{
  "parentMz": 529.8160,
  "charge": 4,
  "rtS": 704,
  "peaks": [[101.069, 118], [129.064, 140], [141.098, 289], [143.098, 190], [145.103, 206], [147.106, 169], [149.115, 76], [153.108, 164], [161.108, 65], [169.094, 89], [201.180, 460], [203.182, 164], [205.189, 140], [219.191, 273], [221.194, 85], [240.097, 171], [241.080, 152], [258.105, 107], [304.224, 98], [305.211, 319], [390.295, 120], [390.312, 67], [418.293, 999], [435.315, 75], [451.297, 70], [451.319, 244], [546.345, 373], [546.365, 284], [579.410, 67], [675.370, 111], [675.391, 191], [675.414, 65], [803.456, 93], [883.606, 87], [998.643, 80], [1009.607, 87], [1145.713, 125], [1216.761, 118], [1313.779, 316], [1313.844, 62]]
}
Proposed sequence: [+304.2054]-LQEQPAFDK[+304.2054]K[+304.2054] (99%)
Modified residues: an iTRAQ 8-plex tag on the N-terminus, an iTRAQ 8-plex tag on K9 and an iTRAQ 8-plex tag on K10 | Calculated monoisotopic mass: 2115.2456 Da | Matched intensity: 44% | Cleavages seen: 9 of 9
Interpreted peaks: 101.069: immonium Q, 305.211: intact tag, 390.295: a1, 418.293: b1, 451.319: y1, 546.365: b2, 675.391: b3, 803.456: b4, 883.606: y2, 998.643: y3, 1145.713: y4, 1216.761: y5, 1313.779: y6

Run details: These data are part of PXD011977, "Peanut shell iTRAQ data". Sample from Arachis hypogaea. Recorded for this sample: run type: fraction series; material: shell; extract: high-pH reversed-phase peptide fraction; itraq channels: mixed treatment conditions. Proteins were cut into peptides with trypsin. MS instrument: TripleTOF 5600.